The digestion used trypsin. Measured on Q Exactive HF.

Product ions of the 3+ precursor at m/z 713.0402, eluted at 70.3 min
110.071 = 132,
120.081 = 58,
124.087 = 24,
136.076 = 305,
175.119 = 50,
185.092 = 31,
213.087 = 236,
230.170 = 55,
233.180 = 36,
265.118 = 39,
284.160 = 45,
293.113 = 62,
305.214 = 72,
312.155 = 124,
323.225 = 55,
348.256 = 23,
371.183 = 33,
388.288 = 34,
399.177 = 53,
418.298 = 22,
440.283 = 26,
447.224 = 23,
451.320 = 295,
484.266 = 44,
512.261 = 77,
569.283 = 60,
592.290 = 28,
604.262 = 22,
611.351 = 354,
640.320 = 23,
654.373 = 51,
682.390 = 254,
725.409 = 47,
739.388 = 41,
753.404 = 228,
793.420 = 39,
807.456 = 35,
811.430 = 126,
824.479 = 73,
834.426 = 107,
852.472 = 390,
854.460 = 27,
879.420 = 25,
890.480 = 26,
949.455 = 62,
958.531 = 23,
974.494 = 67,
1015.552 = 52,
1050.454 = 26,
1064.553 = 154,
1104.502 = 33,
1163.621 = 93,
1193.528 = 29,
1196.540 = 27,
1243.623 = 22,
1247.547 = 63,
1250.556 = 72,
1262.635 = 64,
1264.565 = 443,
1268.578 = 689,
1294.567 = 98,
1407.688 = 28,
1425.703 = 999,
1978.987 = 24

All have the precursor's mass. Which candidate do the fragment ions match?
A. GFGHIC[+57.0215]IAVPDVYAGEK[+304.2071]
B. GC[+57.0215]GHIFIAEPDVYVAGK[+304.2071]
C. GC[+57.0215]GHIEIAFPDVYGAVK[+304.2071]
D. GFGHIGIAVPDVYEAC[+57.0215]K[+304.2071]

Choice D (GFGHIGIAVPDVYEAC[+57.0215]K[+304.2071]). b and y ions that find a matching peak: 3 for A, 1 for B, 1 for C and 12 for D.

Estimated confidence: 0.99
Peak identities:
mz,ion
451.320,y1
611.351,y2
682.390,y3
811.430,y4
974.494,y5
399.177,b4
512.261,b5
569.283,b6
753.404,b8
852.472,b9
1064.553,b11
1163.621,b12
793.420,y4-H2O
371.183,a4
484.266,a5
725.409,a8
824.479,a9
312.155,int VPD
604.262,int PDVYE
110.071,Imm-H
120.081,Imm-F
136.076,Imm-Y
305.214,whole tag